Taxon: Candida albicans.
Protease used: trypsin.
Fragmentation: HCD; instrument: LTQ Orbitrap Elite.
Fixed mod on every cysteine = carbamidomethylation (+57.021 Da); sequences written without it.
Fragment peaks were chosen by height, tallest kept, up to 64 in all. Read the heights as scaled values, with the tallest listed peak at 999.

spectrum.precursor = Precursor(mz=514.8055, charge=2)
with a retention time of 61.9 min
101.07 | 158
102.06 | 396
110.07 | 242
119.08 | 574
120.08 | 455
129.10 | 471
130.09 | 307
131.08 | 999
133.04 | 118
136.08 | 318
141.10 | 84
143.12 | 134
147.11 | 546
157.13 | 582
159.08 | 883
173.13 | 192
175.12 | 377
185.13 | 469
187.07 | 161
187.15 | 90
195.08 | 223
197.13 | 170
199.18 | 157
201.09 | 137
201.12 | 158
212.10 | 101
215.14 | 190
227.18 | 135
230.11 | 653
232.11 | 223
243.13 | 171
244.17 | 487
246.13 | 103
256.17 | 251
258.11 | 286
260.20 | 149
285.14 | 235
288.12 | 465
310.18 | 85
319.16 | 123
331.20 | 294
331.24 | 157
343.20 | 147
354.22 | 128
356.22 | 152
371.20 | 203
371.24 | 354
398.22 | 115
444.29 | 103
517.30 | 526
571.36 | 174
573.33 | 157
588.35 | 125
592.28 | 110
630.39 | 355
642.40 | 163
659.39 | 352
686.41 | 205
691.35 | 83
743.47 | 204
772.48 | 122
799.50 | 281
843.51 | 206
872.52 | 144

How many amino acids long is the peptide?
Peptide length = 9 residues.

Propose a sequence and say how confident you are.
1) TQLIEISPK (prob. 0.99)

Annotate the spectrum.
[(230.11, "b2"), (147.11, "y1"), (244.17, "y2"), (129.10, "y1-H2O"), (102.06, "imm E"), (130.09, "y1-NH3"), (331.20, "y3"), (799.50, "y7"), (686.41, "y6"), (101.07, "imm Q"), (573.33, "y5"), (343.20, "b3"), (444.29, "y4"), (212.10, "b2-H2O")]
Another precursor seems to contribute: ALAIAAQTLR (2+, m/z 514.32): y1 175.12, b2 185.13, b3 256.17, y5 588.35, y6 659.39, y7 772.48, y8 843.51